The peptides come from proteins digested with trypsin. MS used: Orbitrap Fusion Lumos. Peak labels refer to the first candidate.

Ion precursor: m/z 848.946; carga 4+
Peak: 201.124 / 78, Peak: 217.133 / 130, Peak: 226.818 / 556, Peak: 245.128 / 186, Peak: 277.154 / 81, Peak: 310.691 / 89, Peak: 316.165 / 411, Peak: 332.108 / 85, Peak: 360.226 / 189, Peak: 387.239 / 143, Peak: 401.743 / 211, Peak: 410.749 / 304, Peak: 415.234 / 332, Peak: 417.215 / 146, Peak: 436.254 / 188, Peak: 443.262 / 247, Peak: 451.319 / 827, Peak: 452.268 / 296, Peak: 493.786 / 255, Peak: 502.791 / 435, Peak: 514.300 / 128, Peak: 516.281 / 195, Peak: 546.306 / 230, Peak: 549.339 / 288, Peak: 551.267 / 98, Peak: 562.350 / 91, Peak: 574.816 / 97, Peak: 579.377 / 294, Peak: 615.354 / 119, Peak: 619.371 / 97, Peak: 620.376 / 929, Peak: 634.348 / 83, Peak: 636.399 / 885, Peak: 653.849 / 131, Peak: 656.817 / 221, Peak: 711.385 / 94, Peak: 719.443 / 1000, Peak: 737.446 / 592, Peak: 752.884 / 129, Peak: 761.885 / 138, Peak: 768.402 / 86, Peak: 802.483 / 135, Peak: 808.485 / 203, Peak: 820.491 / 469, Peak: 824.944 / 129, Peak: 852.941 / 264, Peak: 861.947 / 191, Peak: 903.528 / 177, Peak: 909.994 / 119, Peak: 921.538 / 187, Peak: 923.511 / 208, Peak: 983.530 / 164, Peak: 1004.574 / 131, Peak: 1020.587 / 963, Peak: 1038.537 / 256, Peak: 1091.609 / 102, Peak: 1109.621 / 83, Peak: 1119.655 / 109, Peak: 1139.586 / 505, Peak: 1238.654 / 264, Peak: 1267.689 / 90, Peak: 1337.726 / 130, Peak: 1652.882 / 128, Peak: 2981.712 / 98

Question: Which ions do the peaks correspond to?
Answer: y1 = 451.319, y2 = 579.377, y3 = 636.399, y4 = 737.446, y5 = 808.485, y6 = 923.511, y7 = 1038.537, y8 = 1139.586, y9 = 1238.654, y10 = 1337.726, y13 = 1652.882, b1 = 436.254, b2 = 549.339, b3 = 620.376, b4 = 719.443, b5 = 820.491, b6 = 921.538, b8 = 1109.621, b10 = 1267.689, y2-17 = 562.350, y3-17 = 619.371, y4-18(2+) = 360.226, b5-18 = 802.483, b6-18 = 903.528, b7-18 = 1004.574, b8-18 = 1091.609, int(VT) = 201.124, int(PF-28) = 217.133, int(PF) = 245.128, int(PFA) = 316.165, int(TDD) = 332.108, int(PFAV) = 415.234, int(TPFA) = 417.215, int(PFAVV) = 514.300, int(PFAVVT) = 615.354

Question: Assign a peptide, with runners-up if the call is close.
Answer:
1. [+304.2071]-MIAVTTTSGTGSEVTPFAVVTDDATGQK[+304.2071]: 99%